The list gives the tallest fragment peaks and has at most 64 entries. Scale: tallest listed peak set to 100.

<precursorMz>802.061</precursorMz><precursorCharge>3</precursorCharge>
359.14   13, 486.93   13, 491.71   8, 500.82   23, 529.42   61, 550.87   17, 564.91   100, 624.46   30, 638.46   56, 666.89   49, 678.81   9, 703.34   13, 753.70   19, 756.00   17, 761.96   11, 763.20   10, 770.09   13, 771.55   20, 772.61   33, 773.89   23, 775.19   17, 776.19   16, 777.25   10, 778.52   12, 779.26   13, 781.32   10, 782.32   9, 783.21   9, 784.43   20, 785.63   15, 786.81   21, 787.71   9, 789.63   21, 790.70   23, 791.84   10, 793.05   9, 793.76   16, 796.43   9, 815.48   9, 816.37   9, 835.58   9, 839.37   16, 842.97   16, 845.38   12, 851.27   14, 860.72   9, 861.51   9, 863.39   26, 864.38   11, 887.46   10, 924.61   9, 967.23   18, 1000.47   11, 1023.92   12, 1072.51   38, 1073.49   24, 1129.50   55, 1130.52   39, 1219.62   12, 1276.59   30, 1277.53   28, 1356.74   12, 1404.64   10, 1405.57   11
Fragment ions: y3 = 359.14 | b7++ = 500.82 | b8++ = 529.42 | b9++ = 564.91 | b10++ = 638.46 | b11++ = 666.89 | y6 = 703.34 | y15++ = 771.55 | b13++ = 772.61 | parent-H2O+++ = 796.43 | b14++ = 816.37 | b6-H2O = 845.38 | b15++ = 851.27 | y8 = 861.51 | b6 = 863.39 | b6 iso1 = 864.38 | b17++ = 967.23 | b7 = 1000.47 | b18++ = 1023.92 | y10 = 1072.51 | y10 iso1 = 1073.49 | y11 = 1129.50 | y11 iso1 = 1130.52 | y12 = 1276.59 | y12 iso1 = 1277.53 | y14 = 1404.64
Best candidate: [TMT6plex]-VSC[Carbamidomethyl]ISSHGAFGPNSAAC[Carbamidomethyl]LPSR
Est. probability: 99%
Chemical formula: C98[13C]4H163N30[15N]O32S2; Calculated monoisotopic mass: 2403.1626 Da; Share of listed intensity explained: 58%; Species: Homo sapiens; Neutral mass: 2403.161 Da; Residues the ladder does not order: V1-S6, P12-N13, A16-C17, P19-R21

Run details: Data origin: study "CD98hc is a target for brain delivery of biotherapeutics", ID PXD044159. Sample origin: Homo sapiens. enzyme=trypsin. Measured on Orbitrap Fusion (CID). MS2 resolution: low (0.5 m/z tolerance).